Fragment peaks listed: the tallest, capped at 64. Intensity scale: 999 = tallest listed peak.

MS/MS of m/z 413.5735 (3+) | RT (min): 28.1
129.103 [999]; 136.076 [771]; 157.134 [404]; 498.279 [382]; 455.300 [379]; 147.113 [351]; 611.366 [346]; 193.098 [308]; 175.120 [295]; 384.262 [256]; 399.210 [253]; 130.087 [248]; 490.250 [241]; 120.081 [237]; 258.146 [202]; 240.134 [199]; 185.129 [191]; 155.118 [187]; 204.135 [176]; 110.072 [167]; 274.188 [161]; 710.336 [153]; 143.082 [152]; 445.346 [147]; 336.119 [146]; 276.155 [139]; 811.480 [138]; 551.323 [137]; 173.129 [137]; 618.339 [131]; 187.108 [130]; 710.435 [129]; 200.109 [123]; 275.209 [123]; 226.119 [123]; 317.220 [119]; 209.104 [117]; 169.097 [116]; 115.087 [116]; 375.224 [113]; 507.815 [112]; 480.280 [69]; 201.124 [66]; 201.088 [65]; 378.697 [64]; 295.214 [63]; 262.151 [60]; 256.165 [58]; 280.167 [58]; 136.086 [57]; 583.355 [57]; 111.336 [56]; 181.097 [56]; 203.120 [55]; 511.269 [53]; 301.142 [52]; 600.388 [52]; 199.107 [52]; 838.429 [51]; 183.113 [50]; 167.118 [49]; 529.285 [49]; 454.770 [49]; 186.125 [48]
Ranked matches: {"KMAPTVLVHSR": "99%"}
Modifications: none
Molecular formula: C54H95N17O14S
Monoisotopic mass: 1237.6965 Da
Source protein: BCL-6 corepressor (BCOR, Q6W2J9)
Organism: Homo sapiens
Residues whose order the peaks leave open: K1-A3
Fragment assignments:
110.07: immonium H
175.12: y1
200.11: y3^2+
262.15: y2
399.21: y3
454.77: y8^2+
480.28: b9-18^2+
498.28: y4
511.27: b5-18
529.29: b5
611.37: y5
710.44: y6
811.48: y7

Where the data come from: Organism of origin: Homo sapiens. Proteins were digested with trypsin. Precursors were fragmented using HCD.